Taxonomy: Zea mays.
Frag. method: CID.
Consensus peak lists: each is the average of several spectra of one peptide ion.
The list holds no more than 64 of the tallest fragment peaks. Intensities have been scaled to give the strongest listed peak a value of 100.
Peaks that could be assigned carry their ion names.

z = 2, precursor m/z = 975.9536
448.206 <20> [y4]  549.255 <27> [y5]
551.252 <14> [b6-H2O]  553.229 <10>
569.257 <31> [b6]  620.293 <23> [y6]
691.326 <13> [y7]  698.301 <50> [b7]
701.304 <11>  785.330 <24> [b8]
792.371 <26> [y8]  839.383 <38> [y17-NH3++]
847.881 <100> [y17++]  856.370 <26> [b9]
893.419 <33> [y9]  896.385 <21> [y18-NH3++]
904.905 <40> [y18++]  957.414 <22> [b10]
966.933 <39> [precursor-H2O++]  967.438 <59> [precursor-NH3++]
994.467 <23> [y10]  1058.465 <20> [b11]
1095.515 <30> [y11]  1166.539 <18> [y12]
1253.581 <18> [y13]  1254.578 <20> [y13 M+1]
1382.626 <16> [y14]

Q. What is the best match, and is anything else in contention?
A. AANPNTESATTTTAATSADR [0.99]

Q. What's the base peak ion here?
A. m/z 847.881: y17++, the last 17 residues (PNTESATTTTAATSADR), charge 2+.

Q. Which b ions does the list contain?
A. b6, b7, b8, b9, b10 and b11.

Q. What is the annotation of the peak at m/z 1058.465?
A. It is b11 at m/z 1058.465: the first 11 residues (AANPNTESATT), charge 1+.